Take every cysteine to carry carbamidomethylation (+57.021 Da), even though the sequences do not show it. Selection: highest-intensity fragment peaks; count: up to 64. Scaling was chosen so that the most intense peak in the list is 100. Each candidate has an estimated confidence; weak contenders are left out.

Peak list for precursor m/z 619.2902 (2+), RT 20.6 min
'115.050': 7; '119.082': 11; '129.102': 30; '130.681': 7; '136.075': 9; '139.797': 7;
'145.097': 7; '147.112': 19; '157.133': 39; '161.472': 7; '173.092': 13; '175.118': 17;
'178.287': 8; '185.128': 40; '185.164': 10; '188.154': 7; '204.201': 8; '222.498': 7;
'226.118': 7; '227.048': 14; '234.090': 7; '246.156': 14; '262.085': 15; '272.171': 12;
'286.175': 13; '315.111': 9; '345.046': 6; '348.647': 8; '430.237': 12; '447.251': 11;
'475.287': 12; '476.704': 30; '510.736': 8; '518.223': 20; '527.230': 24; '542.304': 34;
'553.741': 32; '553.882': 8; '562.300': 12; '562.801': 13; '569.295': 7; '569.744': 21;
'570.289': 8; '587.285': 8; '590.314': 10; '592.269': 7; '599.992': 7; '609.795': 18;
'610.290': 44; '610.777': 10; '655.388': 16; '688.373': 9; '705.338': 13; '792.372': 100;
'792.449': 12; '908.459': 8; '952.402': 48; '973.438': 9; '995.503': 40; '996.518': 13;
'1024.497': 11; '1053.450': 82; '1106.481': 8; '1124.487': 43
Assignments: y1 +K = 147.112, y4 +NTL = 475.287, y5 +D = 590.314, y6 +D = 705.338, y7 +S = 792.372, y8 +C = 952.402, y8²⁺ = 476.704, y9 +T = 1053.450, y9²⁺ = 527.230, y10 +A = 1124.487, b2 +IA = 185.128, b3 +T = 286.175, y1-H2O = 129.102, y9-H2O²⁺ = 518.223, y10-H2O = 1106.481, y10-H2O²⁺ = 553.741, a2 = 157.133, precursor-H2O²⁺ = 610.290, precursor-NH3²⁺ = 610.777, AT-CO internal = 145.097, AT internal = 173.092, TC-CO internal = 234.090, TC internal = 262.085
Proposed peptide: IATCSDDNTLK
Estimated confidence: 99%
PTMs: only the fixed ones | Theoretical neutral mass: 1236.5656 Da | Intensity explained: 59% | Bonds covered: 8 of 10 | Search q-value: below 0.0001 | Protein: Denticleless protein homolog (DTL, Q9NZJ0) | Neutral mass: 1236.566 Da | Residues the ladder does not order: N8-L10

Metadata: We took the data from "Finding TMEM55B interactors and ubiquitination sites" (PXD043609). Taxon: Homo sapiens. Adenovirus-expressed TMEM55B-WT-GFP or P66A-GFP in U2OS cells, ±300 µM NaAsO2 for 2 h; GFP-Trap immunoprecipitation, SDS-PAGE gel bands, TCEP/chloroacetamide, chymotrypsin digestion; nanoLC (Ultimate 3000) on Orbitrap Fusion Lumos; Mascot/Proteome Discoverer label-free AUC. Acquired on Orbitrap Fusion Lumos with HCD.